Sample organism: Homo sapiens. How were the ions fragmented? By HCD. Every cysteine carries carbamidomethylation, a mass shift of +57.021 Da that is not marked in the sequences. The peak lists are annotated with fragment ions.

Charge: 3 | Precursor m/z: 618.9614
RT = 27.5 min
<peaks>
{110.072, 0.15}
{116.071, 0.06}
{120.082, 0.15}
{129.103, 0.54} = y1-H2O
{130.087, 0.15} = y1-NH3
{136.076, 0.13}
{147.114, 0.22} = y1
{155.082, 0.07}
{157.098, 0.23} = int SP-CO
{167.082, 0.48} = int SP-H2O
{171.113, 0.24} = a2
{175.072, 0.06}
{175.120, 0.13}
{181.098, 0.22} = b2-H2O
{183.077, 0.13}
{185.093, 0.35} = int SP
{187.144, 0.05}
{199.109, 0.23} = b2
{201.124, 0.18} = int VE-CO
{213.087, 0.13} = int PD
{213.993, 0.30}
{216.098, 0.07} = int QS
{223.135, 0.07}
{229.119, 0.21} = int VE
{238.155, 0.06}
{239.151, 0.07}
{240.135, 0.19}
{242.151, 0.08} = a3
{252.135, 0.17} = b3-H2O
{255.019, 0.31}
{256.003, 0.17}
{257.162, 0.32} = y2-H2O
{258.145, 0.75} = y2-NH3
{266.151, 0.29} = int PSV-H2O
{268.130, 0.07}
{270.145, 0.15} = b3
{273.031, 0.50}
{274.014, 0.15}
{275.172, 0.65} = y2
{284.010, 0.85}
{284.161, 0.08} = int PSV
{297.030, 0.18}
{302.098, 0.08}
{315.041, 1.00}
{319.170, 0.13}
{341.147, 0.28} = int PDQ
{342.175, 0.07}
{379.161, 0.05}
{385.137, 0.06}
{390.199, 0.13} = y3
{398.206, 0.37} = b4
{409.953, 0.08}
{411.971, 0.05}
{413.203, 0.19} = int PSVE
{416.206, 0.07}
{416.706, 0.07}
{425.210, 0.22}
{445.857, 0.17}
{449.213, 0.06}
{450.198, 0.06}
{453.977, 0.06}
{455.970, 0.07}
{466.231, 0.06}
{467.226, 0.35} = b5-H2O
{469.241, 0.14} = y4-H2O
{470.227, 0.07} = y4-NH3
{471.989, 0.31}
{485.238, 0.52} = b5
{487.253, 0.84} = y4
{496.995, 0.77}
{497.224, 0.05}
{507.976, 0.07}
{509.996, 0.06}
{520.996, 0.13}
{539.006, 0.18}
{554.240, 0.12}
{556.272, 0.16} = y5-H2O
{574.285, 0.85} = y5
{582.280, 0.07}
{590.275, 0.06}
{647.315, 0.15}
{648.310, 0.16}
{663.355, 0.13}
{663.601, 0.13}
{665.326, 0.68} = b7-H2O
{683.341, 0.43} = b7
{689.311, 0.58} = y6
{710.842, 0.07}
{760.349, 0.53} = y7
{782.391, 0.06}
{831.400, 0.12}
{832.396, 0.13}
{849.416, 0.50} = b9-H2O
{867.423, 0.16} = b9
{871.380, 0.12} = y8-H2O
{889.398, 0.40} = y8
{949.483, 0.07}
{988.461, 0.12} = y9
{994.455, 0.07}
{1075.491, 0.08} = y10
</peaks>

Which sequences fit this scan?
PTAQSPTPSVEADSPDQK (0.99)

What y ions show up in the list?
y1, y2, y3, y4, y5, y6, y7, y8, y9 and y10.

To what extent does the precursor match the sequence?
Calculated m/z 618.9620 implies an error of -1.0 ppm.